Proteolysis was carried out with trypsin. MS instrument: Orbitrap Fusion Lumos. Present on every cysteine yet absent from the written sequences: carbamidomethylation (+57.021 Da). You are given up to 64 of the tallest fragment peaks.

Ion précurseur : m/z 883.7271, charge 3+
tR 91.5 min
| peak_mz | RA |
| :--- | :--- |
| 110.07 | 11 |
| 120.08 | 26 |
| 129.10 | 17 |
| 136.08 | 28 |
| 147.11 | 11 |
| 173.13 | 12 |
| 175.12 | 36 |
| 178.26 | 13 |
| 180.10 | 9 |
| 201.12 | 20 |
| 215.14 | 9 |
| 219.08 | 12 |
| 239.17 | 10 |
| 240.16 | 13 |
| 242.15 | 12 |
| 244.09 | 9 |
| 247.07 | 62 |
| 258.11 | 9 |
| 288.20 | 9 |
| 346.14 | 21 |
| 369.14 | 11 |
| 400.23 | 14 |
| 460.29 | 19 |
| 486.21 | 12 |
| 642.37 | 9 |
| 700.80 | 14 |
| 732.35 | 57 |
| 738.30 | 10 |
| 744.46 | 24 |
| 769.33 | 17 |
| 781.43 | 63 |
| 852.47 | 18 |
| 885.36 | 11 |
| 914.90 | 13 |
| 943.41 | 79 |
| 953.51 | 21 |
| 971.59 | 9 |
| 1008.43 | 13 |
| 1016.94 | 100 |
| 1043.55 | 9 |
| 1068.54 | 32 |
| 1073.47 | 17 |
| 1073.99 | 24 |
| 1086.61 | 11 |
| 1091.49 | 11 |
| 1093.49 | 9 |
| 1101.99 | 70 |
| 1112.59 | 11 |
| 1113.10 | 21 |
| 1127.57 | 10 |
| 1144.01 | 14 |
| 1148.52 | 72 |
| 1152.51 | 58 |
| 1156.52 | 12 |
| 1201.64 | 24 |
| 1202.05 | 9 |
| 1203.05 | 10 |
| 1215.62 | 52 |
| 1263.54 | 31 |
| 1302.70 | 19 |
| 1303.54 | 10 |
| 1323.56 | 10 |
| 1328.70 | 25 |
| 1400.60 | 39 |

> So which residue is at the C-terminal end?
Residue: arginine (R).

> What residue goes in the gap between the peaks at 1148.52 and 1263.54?
They sit 115.02 apart, and that matches aspartate (D) (residue mass 115.03).

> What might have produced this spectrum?
MDVTGLFGGSFHHDGPFDACTPQR
Probability correct: 99%

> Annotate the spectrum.
1016.94: y18(2+); 943.41: y17(2+); 1148.52: y10; 1101.99: y20(2+); 247.07: b2; 1152.51: y21(2+); 732.35: y6; 1400.60: y12; 175.12: y1; 1263.54: y11; 120.08: Imm-F; 346.14: b3; 201.12: internal VT; 1073.47: y19(2+); 769.33: y13(2+); 400.23: y3; 700.80: y12(2+); 1144.01: y21-NH3(2+); 914.90: y16(2+); 1008.43: y18-NH3(2+); 486.21: b5-H2O; 219.08: a2; 173.13: internal VT-CO; 1091.49: y9; 110.07: Imm-H; 1202.05: y22(2+); 1093.49: y20-NH3(2+)

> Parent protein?
Uncharacterized protein YHR097C (YHR097C, P38809), residues 136 to 159.

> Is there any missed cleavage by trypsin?
Count: 0.

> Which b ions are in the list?
b2 and b3.

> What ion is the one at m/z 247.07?
The identity of the m/z 247.07 peak is b2: the first 2 residues (MD), charge 1+.